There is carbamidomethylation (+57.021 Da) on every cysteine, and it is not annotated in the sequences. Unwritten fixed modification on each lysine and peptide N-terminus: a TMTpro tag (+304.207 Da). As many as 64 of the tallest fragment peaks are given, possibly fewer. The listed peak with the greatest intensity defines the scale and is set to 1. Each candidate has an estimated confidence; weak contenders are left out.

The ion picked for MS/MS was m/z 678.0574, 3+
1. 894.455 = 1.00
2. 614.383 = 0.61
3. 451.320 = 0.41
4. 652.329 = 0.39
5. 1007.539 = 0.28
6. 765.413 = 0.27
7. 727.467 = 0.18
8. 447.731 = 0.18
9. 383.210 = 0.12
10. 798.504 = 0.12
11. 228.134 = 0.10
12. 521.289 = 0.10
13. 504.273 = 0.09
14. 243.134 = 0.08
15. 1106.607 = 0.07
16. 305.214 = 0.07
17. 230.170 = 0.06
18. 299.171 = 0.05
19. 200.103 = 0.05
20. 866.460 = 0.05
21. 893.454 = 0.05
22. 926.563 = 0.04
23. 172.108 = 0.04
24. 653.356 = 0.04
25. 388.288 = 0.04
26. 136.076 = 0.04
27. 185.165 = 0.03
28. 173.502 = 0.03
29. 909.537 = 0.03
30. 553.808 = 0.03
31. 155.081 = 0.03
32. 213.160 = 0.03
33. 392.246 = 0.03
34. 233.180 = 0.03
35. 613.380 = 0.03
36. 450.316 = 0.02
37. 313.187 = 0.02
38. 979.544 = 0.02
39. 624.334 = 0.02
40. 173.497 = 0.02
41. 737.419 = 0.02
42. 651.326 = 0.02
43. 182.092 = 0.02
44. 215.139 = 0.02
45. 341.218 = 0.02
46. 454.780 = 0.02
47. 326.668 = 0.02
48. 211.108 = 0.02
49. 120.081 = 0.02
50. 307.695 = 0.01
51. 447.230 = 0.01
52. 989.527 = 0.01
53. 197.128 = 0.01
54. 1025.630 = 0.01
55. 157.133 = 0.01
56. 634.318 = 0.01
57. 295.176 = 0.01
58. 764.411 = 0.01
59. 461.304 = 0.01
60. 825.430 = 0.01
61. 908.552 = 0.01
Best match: SEMLEIVQAIYK
Probability: 0.99
Mods: only the fixed ones; Elemental formula: C80[13C]14H156N16[15N]4O26S; Monoisotopic mass: 2031.1571 Da; Precursor error: -3.3 ppm; Residues whose order the peaks leave open: none
Fragment ions: Imm-Y at 136.076, internal-QA-CO at 172.108, internal-IV-CO at 185.165, internal-QA at 200.103, internal-IV at 213.160, internal-LE-CO at 215.139, internal-VQ at 228.134, internal-LE at 243.134, internal-VQA at 299.171, intact tag at 305.214, y2++ at 307.695, internal-QAI at 313.187, internal-IVQ at 341.218, b1 at 392.246, y1 at 451.320, b2 at 521.289, y2 at 614.383, a3 at 624.334, b3-H2O at 634.318, b3 at 652.329, y3 at 727.467, a4 at 737.419, b4 at 765.413, y4 at 798.504, a5 at 866.460, b5 at 894.455, y5-NH3 at 909.537, y5 at 926.563, a6 at 979.544, b6-H2O at 989.527, b6 at 1007.539, y6 at 1025.630, b7 at 1106.607

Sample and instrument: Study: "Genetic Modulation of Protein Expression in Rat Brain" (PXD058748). The sample comes from Rattus norvegicus. The sample: material: whole brain. Peptides were produced with trypsin as the protease. Acquired on Orbitrap Fusion with HCD.